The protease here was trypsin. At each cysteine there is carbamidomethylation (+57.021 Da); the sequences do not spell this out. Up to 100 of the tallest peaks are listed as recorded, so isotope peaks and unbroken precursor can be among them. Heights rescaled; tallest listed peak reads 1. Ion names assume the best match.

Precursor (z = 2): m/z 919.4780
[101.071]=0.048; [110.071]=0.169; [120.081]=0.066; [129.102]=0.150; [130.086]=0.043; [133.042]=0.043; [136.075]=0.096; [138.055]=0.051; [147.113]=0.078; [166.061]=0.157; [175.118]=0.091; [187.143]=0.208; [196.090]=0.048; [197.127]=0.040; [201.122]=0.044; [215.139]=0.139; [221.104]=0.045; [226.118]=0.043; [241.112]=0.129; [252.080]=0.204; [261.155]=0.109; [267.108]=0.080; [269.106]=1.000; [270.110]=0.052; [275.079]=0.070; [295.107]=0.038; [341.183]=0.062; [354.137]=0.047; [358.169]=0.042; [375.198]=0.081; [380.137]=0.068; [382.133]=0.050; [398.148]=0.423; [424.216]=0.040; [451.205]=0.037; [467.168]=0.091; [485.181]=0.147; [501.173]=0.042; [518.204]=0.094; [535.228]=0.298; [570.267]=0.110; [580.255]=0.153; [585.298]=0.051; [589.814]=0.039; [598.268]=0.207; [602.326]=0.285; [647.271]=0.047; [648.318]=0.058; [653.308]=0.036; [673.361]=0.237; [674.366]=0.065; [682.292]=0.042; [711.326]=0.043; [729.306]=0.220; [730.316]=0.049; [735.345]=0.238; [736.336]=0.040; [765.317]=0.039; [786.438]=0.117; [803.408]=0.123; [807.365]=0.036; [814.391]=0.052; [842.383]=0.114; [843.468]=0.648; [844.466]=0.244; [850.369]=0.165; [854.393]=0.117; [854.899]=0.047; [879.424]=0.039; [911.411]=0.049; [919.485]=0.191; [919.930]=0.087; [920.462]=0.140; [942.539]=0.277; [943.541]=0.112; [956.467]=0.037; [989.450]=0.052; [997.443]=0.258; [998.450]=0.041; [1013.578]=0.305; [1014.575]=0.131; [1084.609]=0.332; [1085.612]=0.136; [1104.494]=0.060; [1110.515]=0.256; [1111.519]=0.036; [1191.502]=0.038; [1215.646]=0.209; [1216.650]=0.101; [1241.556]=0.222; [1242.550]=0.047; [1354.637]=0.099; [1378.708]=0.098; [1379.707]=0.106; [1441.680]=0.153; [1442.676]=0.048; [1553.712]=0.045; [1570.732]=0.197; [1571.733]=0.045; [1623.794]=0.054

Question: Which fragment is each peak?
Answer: y1 = 175.118, y6 = 602.326, y7 = 673.361, y8 = 786.438, y9 = 843.468, y10 = 942.539, y11 = 1013.578, y12 = 1084.609, y13 = 1215.646, y14 = 1378.708, y17 = 1623.794, b2 = 215.139, y6-17 = 585.298, y17-18^2 = 803.408, b2-18 = 197.127, b4-18 = 341.183, b7-18 = 736.336, b8-18 = 807.365, a2 = 187.143, imm. Y = 136.075, y7 M+1 = 674.366, y9 M+1 = 844.466, y10 M+1 = 943.541, y11 M+1 = 1014.575, y12 M+1 = 1085.612, y13 M+1 = 1216.650, y14 M+1 = 1379.707

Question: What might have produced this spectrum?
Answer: TIGSTYMAAVGLAPTAGTR (0.99)

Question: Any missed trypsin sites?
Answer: None.